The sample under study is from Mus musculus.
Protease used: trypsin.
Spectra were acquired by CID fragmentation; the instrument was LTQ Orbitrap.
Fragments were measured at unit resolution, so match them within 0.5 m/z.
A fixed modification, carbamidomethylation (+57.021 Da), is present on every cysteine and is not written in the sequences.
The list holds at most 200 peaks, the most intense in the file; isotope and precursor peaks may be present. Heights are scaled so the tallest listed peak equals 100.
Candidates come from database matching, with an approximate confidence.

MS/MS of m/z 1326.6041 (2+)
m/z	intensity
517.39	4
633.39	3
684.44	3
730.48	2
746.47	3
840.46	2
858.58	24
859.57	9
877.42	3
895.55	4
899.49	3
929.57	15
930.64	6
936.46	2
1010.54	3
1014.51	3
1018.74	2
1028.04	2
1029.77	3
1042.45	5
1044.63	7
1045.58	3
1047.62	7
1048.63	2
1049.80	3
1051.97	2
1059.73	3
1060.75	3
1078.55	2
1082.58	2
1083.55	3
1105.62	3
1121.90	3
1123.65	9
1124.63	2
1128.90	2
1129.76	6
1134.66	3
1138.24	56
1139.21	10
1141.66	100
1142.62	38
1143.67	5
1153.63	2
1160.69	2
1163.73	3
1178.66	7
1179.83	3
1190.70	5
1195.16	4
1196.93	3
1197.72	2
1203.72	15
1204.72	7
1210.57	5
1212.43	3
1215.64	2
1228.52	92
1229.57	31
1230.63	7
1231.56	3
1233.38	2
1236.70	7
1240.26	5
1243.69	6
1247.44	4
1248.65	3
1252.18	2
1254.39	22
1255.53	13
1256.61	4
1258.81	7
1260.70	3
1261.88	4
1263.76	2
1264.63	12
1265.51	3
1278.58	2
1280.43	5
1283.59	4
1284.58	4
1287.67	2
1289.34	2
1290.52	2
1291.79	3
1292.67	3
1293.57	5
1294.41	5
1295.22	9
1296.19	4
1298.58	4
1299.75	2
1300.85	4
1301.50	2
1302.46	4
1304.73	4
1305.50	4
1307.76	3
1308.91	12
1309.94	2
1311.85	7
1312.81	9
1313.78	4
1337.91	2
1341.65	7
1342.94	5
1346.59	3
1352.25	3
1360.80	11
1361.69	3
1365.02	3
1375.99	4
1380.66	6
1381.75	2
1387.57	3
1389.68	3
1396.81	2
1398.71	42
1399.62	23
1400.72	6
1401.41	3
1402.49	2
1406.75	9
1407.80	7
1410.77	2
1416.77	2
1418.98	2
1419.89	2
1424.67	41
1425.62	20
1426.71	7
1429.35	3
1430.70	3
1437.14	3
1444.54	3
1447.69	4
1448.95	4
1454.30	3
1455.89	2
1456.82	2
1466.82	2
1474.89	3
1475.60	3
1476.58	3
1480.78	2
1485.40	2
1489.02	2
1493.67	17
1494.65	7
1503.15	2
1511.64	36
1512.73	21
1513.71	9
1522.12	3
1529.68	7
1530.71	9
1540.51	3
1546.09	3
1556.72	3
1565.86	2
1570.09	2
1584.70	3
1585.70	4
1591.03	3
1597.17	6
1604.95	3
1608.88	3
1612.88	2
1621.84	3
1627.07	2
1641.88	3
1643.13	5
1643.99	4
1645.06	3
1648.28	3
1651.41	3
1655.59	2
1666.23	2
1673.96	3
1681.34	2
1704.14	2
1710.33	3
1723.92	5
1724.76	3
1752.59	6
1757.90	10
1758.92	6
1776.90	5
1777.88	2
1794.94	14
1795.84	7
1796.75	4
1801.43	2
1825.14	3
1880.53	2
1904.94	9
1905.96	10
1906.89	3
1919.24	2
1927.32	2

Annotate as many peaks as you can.
y(5) 517.39
y(8) 858.58
y(8) isotope 859.57
b(7)-H2O 877.42
b(7) 895.55
y(9) 929.57
y(9) isotope 930.64
b(8) 1010.54
y(10) 1044.63
y(10) isotope 1045.58
b(9)-H2O 1105.62
b(9) 1123.65
y(21)²⁺ 1138.24
y(11) 1141.66
y(11) isotope 1142.62
y(22)²⁺ 1203.72
y(12) 1228.52
y(12) isotope 1229.57
b(10) 1254.39
b(10) isotope 1255.53
a(11) 1283.59
b(11)-H2O 1293.57
b(11)-H2O isotope 1294.41
y(13) 1341.65
y(14) 1398.71
y(14) isotope 1399.62
b(12)-H2O 1406.75
b(12)-H2O isotope 1407.80
b(12) 1424.67
b(12) isotope 1425.62
b(13)-H2O 1493.67
b(13)-H2O isotope 1494.65
b(13) 1511.64
b(13) isotope 1512.73
y(15) 1529.68
b(14) 1608.88
b(15) 1723.92
b(15) isotope 1724.76
y(17) 1757.90
y(17) isotope 1758.92
b(16)-H2O 1776.90
b(16)-H2O isotope 1777.88
b(16) 1794.94
b(16) isotope 1795.84
y(18) 1904.94
y(18) isotope 1905.96

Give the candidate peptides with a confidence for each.
- M(ox)VMPSWFDLMGLSPDAPEDEAGIK	90%
- MVM(ox)PSWFDLMGLSPDAPEDEAGIK	10%
Localization is not certain.

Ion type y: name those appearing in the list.
y5, y8, y9, y10, y11, y12, y13, y14, y15, y17, y18, y21 and y22.

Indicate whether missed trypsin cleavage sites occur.
Missed sites: 0.

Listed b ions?
b7, b8, b9, b10, b12, b13, b14, b15 and b16.